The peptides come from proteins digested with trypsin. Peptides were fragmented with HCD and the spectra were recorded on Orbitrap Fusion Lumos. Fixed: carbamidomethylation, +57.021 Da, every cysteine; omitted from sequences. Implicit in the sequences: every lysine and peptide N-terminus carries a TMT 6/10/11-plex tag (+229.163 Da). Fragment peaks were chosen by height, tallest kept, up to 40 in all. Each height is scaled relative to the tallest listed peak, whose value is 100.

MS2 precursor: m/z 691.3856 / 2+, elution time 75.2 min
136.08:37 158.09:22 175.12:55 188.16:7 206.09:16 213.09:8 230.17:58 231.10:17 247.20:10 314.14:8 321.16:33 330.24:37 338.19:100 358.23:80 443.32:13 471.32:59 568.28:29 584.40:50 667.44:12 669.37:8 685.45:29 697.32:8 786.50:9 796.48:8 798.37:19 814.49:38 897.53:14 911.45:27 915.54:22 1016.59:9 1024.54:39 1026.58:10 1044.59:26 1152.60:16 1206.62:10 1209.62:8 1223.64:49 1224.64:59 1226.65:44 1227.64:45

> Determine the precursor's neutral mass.
1380.757 Da, the result of (m/z minus 1.00728) times 2.

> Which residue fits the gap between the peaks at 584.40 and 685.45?
The separation is 101.05, consistent with threonine (T) at residue mass 101.05.

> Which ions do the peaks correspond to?
136.08 [imm. Y], 158.09 [y1-NH3], 175.12 [y1], 213.09 [int TE-H2O], 230.17 [whole tag], 231.10 [int TE], 321.16 [y2-NH3], 330.24 [a1], 338.19 [y2], 358.23 [b1], 443.32 [a2], 471.32 [b2], 568.28 [y4], 584.40 [b3], 667.44 [b4-H2O], 685.45 [b4], 697.32 [y5], 786.50 [a5], 796.48 [b5-H2O], 798.37 [y6], 814.49 [b5], 897.53 [b6-H2O], 911.45 [y7], 915.54 [b6], 1016.59 [a7], 1024.54 [y8], 1026.58 [b7-H2O], 1044.59 [b7]

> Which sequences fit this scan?
QLLTETEYR (secure, 99%)